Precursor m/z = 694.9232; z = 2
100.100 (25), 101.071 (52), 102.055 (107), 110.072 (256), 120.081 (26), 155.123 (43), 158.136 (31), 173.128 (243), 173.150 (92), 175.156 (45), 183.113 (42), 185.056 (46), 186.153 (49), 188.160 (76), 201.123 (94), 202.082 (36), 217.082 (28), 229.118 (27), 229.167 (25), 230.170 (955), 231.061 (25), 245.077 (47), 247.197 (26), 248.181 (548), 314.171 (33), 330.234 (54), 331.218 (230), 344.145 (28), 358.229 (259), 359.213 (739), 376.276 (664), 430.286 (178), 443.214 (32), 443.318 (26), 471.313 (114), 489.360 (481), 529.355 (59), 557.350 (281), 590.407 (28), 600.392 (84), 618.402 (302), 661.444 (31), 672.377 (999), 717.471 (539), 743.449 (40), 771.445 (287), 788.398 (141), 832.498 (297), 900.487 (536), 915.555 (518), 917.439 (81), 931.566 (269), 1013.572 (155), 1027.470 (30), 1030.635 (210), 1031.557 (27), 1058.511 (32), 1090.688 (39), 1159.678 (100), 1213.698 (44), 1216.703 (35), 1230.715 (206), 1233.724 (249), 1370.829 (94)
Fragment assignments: 376.28 y1, 489.36 y2, 618.40 y3, 717.47 y4, 832.50 y5, 931.57 y6, 1030.64 y7, 359.21 b1, 557.35 b3, 672.38 b4, 771.45 b5, 900.49 b6, 1013.57 b7, 600.39 y3-H2O, 331.22 a1, 430.29 a2, 529.36 a3, 743.45 a5, 201.12 internal-VE-CO, 229.12 internal-VE, 314.17 internal-VVD, 344.15 internal-DVE, 443.21 internal-VDVE, 102.06 imm(E), 230.17 intact tag
Putative IDs:
  [+229.1629]-EVVDVEIK[+229.1629] (0.99)
Mods: a TMT 6/10/11-plex tag on the N-terminus and a TMT 6/10/11-plex tag on K8
Mass error: -0.7 ppm
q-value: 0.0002
Neutral mass: 1387.832 Da
Order not shown by the fragments: none

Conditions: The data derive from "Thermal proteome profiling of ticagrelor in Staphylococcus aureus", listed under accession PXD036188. Source organism: Staphylococcus aureus. Sample details: tmt mix: ticagrelor doses and temperatures (2D thermal proteome profiling). Proteolysis: trypsin. The instrument was Q Exactive.